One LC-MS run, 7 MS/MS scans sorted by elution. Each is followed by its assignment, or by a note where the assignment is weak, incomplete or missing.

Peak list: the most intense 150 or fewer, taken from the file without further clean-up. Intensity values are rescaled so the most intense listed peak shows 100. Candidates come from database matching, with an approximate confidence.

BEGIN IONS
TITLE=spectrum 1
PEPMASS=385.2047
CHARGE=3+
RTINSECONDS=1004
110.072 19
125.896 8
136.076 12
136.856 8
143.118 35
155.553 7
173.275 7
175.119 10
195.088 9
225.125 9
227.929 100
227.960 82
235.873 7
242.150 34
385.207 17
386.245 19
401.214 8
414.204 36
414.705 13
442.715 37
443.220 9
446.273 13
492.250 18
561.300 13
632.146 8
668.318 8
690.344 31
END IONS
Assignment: AVVGHEDGTIR
ID confidence: very high, 99%
Theoretical neutral mass: 1152.5887 Da
Error: +3.1 ppm
Bonds covered: 7 of 10
Protein match: Angio-associated migratory cell protein (Aamp, G5AZJ3)
Organism: Heterocephalus glaber
Order taken from the database: A1-V2, G8-I10
Ions assigned: y1 (175.119) | y4 (446.273) | y5 (561.300) | y6 (690.344) | y7++ (414.204) | y8++ (442.715) | y9++ (492.250) | a2 (143.118) | int. GH (195.088) | Imm-H (110.072) | y7++ iso1 (414.705) | y8++ iso1 (443.220)

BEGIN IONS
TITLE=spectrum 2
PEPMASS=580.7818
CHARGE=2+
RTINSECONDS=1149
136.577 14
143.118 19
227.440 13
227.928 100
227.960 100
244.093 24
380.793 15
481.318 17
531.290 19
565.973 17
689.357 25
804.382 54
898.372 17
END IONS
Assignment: DAGIDSASTAPR
ID confidence: high, 90%
Theoretical neutral mass: 1159.5469 Da
Error: +1.8 ppm
Bonds covered: 4 of 11
Order taken from the database: D1-G3, S6-A7, S8-R12
Ions assigned: y5 (531.290) | y7 (689.357) | y8 (804.382) | b3 (244.093)

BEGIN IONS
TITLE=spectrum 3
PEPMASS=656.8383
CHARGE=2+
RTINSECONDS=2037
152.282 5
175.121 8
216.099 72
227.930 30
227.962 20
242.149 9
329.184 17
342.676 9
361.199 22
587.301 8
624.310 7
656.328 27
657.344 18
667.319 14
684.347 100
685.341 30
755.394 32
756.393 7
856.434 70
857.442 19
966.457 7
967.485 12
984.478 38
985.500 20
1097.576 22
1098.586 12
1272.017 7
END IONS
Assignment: SQLQTAPPEWR
ID confidence: very high, 99%
Theoretical neutral mass: 1311.6571 Da
Error: +3.7 ppm
Bonds covered: 8 of 10
Order taken from the database: S1-Q2, P8-E9
Ions assigned: y1 (175.121) | y2 (361.199) | y4 (587.301) | y5 (684.347) | y5++ (342.676) | y6 (755.394) | y7 (856.434) | y8 (984.478) | y9 (1097.576) | b2 (216.099) | b3 (329.184) | y5-NH3 (667.319) | int. QL (242.149) | y6 iso1 (756.393) | y7 iso1 (857.442) | y9 iso1 (1098.586)

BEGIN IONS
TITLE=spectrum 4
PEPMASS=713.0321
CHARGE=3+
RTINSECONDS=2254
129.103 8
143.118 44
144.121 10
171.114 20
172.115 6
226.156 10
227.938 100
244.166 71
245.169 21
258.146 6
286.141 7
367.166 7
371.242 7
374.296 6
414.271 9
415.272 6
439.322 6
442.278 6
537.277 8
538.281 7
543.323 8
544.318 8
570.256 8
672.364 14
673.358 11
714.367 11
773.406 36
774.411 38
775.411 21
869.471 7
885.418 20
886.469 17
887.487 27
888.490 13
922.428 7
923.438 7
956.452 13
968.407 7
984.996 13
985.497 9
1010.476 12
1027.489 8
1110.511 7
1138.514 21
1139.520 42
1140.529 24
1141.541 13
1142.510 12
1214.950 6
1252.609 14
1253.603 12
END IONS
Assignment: AVAGTHPSGSGSELLTEEGLPK
ID confidence: high, 90%
Theoretical neutral mass: 2136.0699 Da
Error: +2.1 ppm
Bonds covered: 9 of 21
Order taken from the database: A1-V2, A3-H6, P7-G11, S12-E13, G19-L20, P21-K22
Ions assigned: y2 (244.166) | y4 (414.271) | y5 (543.323) | y6 (672.364) | y7 (773.406) | b2 (171.114) | b6 (537.277) | b11 (922.428) | b13 (1138.514) | y1-H2O (129.103) | y2-H2O (226.156) | y8-NH3 (869.471) | a2 (143.118) | a2 iso1 (144.121) | b2 iso1 (172.115) | y2 iso1 (245.169) | b11 iso1 (923.438)

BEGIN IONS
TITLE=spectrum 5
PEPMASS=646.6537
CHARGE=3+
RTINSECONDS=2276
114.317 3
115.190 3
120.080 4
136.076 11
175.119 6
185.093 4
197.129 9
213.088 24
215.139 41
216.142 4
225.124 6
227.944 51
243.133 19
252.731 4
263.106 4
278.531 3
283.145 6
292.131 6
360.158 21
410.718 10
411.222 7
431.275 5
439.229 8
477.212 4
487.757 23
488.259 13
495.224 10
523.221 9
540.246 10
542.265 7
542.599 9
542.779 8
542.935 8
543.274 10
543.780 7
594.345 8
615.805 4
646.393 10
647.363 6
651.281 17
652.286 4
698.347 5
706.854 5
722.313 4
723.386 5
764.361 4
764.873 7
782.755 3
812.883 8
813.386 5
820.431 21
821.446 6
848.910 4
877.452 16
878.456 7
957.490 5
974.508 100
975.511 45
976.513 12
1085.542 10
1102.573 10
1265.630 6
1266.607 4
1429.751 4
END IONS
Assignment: ELAPDFYQPGPEYQKR
ID confidence: very high, 99%
Theoretical neutral mass: 1936.9319 Da
Error: +3.8 ppm
Bonds covered: 13 of 15
Order taken from the database: E1-L2, Q14-K15
Ions assigned: y1 (175.119) | y3 (431.275) | y4 (594.345) | y5 (723.386) | y6 (820.431) | y6++ (410.718) | y7 (877.452) | y7++ (439.229) | y8 (974.508) | y8++ (487.757) | y9 (1102.573) | y10 (1265.630) | y11++ (706.854) | y12++ (764.361) | y13++ (812.883) | y13+++ (542.265) | b2 (243.133) | y8-NH3 (957.490) | y9-NH3 (1085.542) | y9-H2O++ (542.779) | y9-NH3++ (543.274) | y11-NH3++ (698.347) | b2-H2O (225.124) | a2 (215.139) | int. PD-CO (185.093) | int. PD (213.088) | int. YQ (292.131) | int. PDF (360.158) | int. PDFY (523.221) | int. PDFYQ (651.281) | Imm-F (120.080) | Imm-Y (136.076) | a2 iso1 (216.142) | y6++ iso1 (411.222) | y8++ iso1 (488.259) | y13+++ iso1 (542.599) | y13+++ iso2 (542.935) | y9-NH3++ iso1 (543.780) | int. PDFYQ iso1 (652.286) | y13++ iso1 (813.386) | y7 iso1 (878.456) | y8 iso1 (975.511) | y8 iso2 (976.513)

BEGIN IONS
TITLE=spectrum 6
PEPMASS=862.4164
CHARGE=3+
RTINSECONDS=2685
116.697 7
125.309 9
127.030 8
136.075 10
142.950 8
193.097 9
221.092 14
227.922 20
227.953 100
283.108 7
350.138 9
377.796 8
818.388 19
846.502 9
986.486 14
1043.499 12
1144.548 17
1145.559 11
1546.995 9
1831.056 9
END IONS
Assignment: GYEASVDTLTFSAVTGPAPSEEAGTK
ID confidence: low, 60%
Alternative assignments: anything else [low, 40%]
Ions assigned: y8 (818.388) | y10 (986.486) | y11 (1043.499) | y12 (1144.548) | b2 (221.092) | b3 (350.138) | a2 (193.097) | Imm-Y (136.075) | y12 iso1 (1145.559)

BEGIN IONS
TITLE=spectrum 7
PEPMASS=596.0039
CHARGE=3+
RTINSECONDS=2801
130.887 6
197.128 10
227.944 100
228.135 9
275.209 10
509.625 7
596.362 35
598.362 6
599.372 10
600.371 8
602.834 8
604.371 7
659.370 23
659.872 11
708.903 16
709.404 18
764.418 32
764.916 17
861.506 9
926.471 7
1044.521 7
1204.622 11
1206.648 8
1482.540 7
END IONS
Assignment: AAVQVLDDIEKSLEKK
ID confidence: high, 90%
Theoretical neutral mass: 1784.9884 Da
Error: +0.8 ppm
Bonds covered: 6 of 15
Protein match: Methylmalonyl-CoA mutase, mitochondrial (Mut, G5BGH1)
Organism: Heterocephalus glaber
Order taken from the database: A1-Q4, D7-I9, E10-K11, S12-E14
Ions assigned: y2 (275.209) | y5 (604.371) | y7 (861.506) | y10++ (602.834) | y11++ (659.370) | y12++ (708.903) | y13-NH3++ (764.418) | y11++ iso1 (659.872) | y12++ iso1 (709.404) | y13-NH3++ iso1 (764.916)

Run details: The study's record names Mus musculus and Heterocephalus glaber. Sample details: extract: in-gel tryptic digest. Proteolytic enzyme: trypsin. Acquisition details: instrument Orbitrap Exploris 480, fragmentation HCD.